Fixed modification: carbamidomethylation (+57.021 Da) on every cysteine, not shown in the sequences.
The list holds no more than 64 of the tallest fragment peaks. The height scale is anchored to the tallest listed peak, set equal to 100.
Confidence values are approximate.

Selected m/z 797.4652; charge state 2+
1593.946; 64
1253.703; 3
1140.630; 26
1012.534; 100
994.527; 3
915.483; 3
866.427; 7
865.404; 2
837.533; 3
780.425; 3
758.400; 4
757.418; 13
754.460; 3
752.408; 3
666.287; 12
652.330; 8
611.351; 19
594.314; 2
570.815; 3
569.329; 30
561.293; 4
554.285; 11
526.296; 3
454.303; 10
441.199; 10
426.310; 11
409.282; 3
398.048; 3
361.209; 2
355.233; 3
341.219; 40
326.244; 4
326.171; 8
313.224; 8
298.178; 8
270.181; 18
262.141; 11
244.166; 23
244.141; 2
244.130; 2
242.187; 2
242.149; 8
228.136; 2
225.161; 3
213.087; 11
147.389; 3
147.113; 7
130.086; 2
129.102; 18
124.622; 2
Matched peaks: 147.113 (y1); 262.141 (y2); 361.209 (y3); 561.293 (y5); 757.418 (y7); 915.483 (y9); 1012.534 (y10); 1140.630 (y11); 570.815 (y11++); 1253.703 (y12); 270.181 (b3); 341.219 (b4); 454.303 (b5); 837.533 (b9); 130.086 (y1-NH3); 244.130 (y2-H2O); 994.527 (y10-H2O); 129.102 (a2); 242.187 (a3); 313.224 (a4); 426.310 (a5); 242.149 (int. GLA); 298.178 (int. TPV); 355.233 (int. GLAI)
Best candidate: VGLAIKPGTPVAEVDK [99%]
Precursor error: +1.3 ppm
Bond coverage: 10 of 15
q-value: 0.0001
Protein match: Ribulose-phosphate 3-epimerase (LOC113500441, A0A7E5W8R5)
Position in protein: 116-131
Observed mass: 1592.916 Da

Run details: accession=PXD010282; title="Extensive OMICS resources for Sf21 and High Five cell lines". Species in the dataset: Spodoptera frugiperda and Trichoplusia ni. Sample details: strain: High Five; material: cells; extract: tryptic peptides, high pH reversed-phase prefractionated; method: MaxQuant Andromeda peak list, HCD FTMS. Protease used: trypsin. These are deconvoluted peaks, so an ion of higher charge, the precursor included, can appear at its 1+ m/z.